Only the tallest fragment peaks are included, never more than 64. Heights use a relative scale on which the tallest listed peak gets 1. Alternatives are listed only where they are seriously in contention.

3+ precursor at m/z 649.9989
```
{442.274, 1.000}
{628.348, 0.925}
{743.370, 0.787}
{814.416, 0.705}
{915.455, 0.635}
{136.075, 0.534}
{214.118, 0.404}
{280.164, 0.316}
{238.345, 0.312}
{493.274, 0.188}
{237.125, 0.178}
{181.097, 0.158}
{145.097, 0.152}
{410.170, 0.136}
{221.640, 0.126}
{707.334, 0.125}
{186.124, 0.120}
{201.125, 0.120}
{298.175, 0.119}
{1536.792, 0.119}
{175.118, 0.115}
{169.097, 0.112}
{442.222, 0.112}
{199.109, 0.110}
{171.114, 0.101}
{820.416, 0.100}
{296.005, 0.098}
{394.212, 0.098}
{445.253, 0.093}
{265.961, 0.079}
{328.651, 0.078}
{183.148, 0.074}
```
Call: VNPTVFFDITADGEPLGR
Confidence in the match: 0.90
Other candidates: none
Calculated mass: 1946.9738 Da | Precursor error: +0.6 ppm | Bond coverage: 8 of 17 | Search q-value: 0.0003 | Precursor neutral mass: 1946.975 Da | Order taken from the database: V1-N2, P3-T4, V5-I9, G13-E14, P15-G17
Fragment assignments:
171.114  LG internal
175.118  y1
181.097  PT-H2O internal
186.124  a2
199.109  PT internal
201.125  TV internal
214.118  b2
221.640  y4^2
280.164  PTV-H2O internal
298.175  PTV internal
394.212  b4-H2O
410.170  FFD internal
442.274  y4
493.274  b5-H2O
628.348  y6
743.370  y7
814.416  y8
915.455  y9
1536.792  y14

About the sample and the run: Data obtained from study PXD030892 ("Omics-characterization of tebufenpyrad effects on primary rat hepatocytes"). The sample is from Rattus norvegicus. Sample conditions: treatment: vehicle (DMSO); dose: 0 µM (1% DMSO); time: 24 h. Digestion: trypsin. The data come from Q Exactive.